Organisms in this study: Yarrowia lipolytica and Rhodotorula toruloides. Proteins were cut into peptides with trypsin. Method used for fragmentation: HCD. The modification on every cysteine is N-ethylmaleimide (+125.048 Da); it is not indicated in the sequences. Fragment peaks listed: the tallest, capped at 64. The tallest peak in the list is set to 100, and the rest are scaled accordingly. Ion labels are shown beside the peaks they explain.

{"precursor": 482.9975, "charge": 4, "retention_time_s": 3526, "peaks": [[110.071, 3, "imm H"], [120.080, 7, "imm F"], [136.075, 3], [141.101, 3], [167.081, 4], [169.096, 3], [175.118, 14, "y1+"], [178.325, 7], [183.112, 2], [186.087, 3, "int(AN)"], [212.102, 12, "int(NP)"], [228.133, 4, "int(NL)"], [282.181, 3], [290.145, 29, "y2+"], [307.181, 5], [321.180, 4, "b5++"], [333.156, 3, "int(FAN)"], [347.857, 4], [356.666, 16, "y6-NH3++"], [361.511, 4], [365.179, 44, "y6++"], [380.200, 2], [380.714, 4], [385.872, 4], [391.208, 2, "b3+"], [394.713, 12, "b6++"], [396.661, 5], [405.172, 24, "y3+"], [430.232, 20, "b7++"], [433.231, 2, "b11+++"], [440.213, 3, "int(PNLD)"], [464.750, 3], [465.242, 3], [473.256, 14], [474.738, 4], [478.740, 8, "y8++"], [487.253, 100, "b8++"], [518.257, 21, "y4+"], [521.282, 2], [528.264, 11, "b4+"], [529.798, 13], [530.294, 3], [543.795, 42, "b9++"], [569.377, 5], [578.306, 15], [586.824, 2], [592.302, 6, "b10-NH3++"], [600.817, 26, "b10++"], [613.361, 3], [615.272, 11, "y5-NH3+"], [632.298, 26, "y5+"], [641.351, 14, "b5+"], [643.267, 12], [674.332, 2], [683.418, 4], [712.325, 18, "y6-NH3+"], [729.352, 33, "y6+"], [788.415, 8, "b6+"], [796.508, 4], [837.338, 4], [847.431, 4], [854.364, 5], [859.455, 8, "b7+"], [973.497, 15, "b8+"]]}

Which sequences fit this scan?
SFRHIFANLNPNLDDR
Reliability: 0.99
Not ruled out: none